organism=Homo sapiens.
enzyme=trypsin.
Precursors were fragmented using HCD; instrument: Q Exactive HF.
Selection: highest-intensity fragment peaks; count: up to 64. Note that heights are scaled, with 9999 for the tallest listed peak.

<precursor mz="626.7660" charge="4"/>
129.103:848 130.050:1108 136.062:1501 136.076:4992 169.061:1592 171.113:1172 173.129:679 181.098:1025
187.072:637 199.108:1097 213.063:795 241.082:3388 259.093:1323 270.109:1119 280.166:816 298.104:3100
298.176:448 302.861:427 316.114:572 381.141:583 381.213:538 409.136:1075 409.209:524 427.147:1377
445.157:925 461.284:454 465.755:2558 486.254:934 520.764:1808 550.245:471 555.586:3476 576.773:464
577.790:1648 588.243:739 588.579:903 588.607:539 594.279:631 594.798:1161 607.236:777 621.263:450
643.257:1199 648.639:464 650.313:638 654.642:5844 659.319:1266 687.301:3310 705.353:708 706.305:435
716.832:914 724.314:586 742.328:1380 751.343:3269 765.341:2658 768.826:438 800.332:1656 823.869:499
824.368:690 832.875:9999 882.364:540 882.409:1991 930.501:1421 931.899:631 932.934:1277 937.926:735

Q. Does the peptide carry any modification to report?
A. Yes, it carries phosphorylation on S9.

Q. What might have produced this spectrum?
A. EGEEPTVYS(ph)DEEEPKDESARK - 99%

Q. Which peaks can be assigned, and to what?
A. 461.284 = y4; 705.353 = y6 +DE; 930.501 = y8 +PK; 465.755 = y8^2; 594.798 = y10^2 +EE; 659.319 = y11^2 +E; 716.832 = y12^2 +D; 800.332 = y13^2 +S(ph); 588.243 = y14^3 +Y; 621.263 = y15^3 +V; 687.301 = y17^3 +PT; 187.072 = b2 +EG; 316.114 = b3 +E; 445.157 = b4 +E; 643.257 = b6 +PT; 742.328 = b7 +V; 129.103 = y1-18; 650.313 = y11-18^2; 751.343 = y13-98^2; 832.875 = y14-98^2; 882.409 = y15-98^2; 932.934 = y16-98^2; 169.061 = b2-18; 298.104 = b3-18; 427.147 = b4-18; 724.314 = b7-18; 171.113 = PT-28 internal; 181.098 = PT-18 internal; 199.108 = PT internal; 241.082 = EE-18 internal; 259.093 = EE internal; 280.166 = PTV-18 internal; 298.176 = PTV internal; 136.076 = imm(Y); 588.579 = y14^3 13C

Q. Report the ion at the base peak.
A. The peak at m/z 832.875 is y14-98^2: the last 14 residues (YSDEEEPKDESARK), charge 2+ after loss of phosphoric acid.

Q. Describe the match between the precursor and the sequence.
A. The m/z should be 626.7642 in theory, so the error is +2.9 ppm.